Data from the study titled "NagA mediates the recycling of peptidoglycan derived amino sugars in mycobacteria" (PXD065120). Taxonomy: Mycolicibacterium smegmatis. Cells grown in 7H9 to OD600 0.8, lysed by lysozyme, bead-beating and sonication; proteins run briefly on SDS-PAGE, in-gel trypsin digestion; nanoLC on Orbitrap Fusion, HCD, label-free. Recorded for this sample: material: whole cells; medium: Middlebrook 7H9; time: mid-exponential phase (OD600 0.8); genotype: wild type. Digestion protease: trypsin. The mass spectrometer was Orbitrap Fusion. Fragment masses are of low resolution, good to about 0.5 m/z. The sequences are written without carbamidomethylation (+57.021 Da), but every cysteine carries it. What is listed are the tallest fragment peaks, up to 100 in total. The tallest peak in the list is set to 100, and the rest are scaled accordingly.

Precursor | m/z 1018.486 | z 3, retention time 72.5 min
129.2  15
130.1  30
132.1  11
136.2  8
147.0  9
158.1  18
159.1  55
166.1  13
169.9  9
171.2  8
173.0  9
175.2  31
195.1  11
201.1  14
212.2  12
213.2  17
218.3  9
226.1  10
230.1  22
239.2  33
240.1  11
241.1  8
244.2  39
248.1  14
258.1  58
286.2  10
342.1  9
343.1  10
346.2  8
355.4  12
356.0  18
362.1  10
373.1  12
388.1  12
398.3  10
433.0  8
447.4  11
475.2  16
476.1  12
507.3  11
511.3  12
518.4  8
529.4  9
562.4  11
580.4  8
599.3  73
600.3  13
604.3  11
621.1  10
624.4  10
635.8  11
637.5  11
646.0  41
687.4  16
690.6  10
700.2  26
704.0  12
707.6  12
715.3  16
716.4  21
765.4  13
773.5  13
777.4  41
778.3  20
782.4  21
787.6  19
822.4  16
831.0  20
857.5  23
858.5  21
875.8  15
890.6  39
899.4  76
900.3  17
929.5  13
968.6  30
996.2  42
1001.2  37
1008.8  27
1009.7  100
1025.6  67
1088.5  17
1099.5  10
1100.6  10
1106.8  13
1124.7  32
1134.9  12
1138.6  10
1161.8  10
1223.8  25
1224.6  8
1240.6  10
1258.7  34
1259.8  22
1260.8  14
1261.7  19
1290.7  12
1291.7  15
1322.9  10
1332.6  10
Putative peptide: WASCNIFSTQDHAAAAVVVGPNGTPEEPK - secure, 99%
PTMs: only the fixed ones | Elemental formula: C133H201N37O44S | Monoisotopic mass: 3052.4349 Da | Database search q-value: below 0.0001 | From protein: Adenosylhomocysteinase (ahcY, A4ZHR8) | Protein positions: 83-111 | Protein's organism: Mycolicibacterium smegmatis | Residues whose order the peaks leave open: W1-A2, S3-I6, F7-A15, P21-G23, P25-E26
Fragment matches: 147.0 -> y1, 244.2 -> y2, 373.1 -> y3, 599.3 -> y5, 700.2 -> y6, 968.6 -> y9, 1025.6 -> y10, 1124.7 -> y11, 1223.8 -> y12, 1322.9 -> y13, 1161.8 -> y23++, 258.1 -> b2, 831.0 -> b15++, 230.1 -> a2, 159.1 -> imm W, 600.3 -> y5 M+1, 1224.6 -> y12 M+1